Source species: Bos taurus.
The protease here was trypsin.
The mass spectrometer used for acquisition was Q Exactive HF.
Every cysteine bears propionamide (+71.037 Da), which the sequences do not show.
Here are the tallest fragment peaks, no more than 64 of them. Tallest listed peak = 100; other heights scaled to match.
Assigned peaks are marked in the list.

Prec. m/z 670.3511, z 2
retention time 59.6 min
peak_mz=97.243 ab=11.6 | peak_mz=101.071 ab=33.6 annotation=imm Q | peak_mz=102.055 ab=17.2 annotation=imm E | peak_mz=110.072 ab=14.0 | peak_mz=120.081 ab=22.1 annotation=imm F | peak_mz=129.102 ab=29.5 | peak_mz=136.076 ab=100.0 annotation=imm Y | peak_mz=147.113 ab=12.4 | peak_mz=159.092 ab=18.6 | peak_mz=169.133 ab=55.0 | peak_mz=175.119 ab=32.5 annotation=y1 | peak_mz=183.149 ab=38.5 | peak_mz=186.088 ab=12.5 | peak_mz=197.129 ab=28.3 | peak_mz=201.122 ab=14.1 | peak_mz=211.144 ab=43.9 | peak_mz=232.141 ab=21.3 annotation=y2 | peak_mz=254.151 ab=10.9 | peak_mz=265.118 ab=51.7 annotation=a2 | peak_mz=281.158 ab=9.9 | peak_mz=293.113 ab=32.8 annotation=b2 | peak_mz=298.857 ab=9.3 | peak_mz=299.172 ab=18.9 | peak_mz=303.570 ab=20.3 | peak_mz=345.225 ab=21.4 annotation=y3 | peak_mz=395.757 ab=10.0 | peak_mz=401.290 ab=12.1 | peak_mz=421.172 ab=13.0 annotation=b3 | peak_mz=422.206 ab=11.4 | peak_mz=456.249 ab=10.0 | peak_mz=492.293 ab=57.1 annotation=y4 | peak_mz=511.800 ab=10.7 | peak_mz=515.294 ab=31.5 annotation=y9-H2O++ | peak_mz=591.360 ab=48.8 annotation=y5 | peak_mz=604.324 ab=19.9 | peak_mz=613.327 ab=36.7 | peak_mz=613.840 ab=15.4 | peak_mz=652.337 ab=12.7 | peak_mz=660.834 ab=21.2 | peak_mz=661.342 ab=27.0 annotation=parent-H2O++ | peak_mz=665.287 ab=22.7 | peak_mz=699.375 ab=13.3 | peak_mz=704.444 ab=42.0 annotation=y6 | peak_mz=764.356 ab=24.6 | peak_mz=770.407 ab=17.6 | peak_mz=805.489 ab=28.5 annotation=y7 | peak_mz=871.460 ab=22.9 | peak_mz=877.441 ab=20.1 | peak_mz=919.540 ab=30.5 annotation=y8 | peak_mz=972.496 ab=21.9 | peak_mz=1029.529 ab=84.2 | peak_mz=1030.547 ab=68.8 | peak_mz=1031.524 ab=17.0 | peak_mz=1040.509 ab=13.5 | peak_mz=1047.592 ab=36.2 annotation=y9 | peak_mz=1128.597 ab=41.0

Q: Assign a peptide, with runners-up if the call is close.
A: YEQNTLVFLGR, very strong

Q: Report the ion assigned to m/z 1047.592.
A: At m/z 1047.592 the ion is y9, which denotes the last 9 residues (QNTLVFLGR), charge 1+.

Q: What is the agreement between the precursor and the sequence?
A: The expected m/z is 670.3539, making the error -4.1 ppm.